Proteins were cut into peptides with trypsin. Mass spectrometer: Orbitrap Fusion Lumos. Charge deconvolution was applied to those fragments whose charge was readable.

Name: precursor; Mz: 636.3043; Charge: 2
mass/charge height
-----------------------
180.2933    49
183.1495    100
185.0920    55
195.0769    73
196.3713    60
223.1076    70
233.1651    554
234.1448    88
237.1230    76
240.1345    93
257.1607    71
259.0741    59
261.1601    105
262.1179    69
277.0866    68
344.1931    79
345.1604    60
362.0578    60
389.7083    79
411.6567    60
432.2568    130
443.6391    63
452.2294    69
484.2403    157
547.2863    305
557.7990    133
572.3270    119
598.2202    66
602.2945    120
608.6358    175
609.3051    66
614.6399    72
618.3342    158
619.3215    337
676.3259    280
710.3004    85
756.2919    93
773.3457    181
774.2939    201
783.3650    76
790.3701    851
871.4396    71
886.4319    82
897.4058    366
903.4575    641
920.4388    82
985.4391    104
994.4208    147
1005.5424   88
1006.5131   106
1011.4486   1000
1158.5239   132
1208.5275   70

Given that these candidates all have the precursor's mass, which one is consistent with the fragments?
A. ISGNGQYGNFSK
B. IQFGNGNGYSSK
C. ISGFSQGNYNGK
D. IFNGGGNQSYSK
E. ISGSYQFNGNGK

IFNGGGNQSYSK, listed as D.

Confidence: near certain
Labelled peaks: a2 233.1651, y2 234.1448, b2 261.1601, y4 484.2403, y7 783.3650, y9 897.4058, y10-NH3 994.4208, y10 1011.4486, y11 1158.5239